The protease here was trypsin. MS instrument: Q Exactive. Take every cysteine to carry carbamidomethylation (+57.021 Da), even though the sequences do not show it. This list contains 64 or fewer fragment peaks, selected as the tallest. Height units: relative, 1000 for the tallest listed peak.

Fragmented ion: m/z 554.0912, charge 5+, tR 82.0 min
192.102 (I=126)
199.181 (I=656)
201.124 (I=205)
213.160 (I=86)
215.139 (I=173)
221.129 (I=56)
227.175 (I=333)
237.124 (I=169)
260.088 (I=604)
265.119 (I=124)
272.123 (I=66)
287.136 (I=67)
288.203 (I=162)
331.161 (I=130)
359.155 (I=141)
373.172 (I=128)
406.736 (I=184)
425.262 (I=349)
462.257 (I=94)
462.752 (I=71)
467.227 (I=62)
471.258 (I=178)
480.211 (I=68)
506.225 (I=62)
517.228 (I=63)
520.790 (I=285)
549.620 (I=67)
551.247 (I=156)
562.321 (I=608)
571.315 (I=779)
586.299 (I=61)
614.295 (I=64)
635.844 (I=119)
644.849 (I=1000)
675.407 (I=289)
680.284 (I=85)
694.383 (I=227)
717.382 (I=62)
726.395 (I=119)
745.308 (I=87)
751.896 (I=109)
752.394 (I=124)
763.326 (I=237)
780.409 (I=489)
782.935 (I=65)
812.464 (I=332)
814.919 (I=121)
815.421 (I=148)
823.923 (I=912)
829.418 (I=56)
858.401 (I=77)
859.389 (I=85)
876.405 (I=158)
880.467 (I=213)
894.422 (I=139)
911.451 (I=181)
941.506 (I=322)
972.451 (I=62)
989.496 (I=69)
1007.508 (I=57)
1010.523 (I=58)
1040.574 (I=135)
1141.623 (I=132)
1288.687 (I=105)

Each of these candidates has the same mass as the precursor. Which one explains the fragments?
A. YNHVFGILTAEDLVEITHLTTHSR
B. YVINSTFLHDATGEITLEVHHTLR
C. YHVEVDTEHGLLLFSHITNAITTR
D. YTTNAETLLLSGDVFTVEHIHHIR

YTTNAETLLLSGDVFTVEHIHHIR, candidate D.

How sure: 0.99
Matched peaks: 288.203 y2; 425.262 y3; 562.321 y4; 675.407 y5; 812.464 y6; 406.736 y6++; 941.506 y7; 471.258 y7++; 1040.574 y8; 520.790 y8++; 1141.623 y9; 571.315 y9++; 1288.687 y10; 644.849 y10++; 694.383 y11++; 751.896 y12++; 780.409 y13++; 823.923 y14++; 549.620 y14+++; 880.467 y15++; 265.119 b2; 480.211 b4; 551.247 b5; 680.284 b6; 894.422 b8; 1007.508 b9; 635.844 y10-H2O++; 814.919 y14-H2O++; 763.326 b7-H2O; 876.405 b8-H2O; 989.496 b9-H2O; 237.124 a2; 199.181 internal-LL-CO; 201.124 internal-LS; 215.139 internal-TL; 227.175 internal-LL; 260.088 internal-SGD; 272.123 internal-GDV; 287.136 internal-TNA; 359.155 internal-SGDV; 373.172 internal-LSGD; 467.227 internal-TVEH; 752.394 y12++ M+1; 815.421 y14-H2O++ M+1